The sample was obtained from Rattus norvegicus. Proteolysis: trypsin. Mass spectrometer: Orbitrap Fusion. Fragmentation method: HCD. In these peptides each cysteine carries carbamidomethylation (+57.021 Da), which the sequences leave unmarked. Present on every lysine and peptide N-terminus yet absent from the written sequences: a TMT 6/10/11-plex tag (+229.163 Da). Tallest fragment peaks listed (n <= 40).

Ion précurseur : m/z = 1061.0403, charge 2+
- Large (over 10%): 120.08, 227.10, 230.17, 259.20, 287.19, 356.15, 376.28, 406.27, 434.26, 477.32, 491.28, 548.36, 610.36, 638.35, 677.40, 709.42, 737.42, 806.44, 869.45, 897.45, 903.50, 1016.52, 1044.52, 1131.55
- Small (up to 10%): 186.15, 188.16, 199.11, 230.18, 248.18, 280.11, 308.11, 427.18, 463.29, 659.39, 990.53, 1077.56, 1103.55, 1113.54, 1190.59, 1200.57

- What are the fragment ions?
  376.28: y1; 477.32: y2; 548.36: y3; 677.40: y4; 806.44: y5; 903.50: y6; 990.53: y7; 1077.56: y8; 287.19: b1; 434.26: b2; 491.28: b3; 638.35: b4; 737.42: b5; 897.45: b6; 1044.52: b7; 1131.55: b8; 659.39: y4-H2O; 1113.54: b8-H2O; 1200.57: b9-H2O; 259.20: a1; 406.27: a2; 463.29: a3; 610.36: a4; 709.42: a5; 869.45: a6; 1016.52: a7; 1103.55: a8; 199.11: int(PE-CO); 227.10: int(PE); 280.11: int(CF-CO); 308.11: int(CF); 356.15: int(PEE); 427.18: int(PEEA); 120.08: Imm-F; 230.17: whole tag

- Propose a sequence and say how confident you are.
  GFGFVCFSSPEEATK
ID confidence: 99%

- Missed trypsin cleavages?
  None present.

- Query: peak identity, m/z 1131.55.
  m/z 1131.55 = b8; the first 8 residues (GFGFVCFS), charge 1+.

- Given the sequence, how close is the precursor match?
  The calculated m/z equals 1061.0400; accordingly, the error equals +0.3 ppm.

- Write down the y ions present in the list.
  y1, y2, y3, y4, y5, y6, y7 and y8.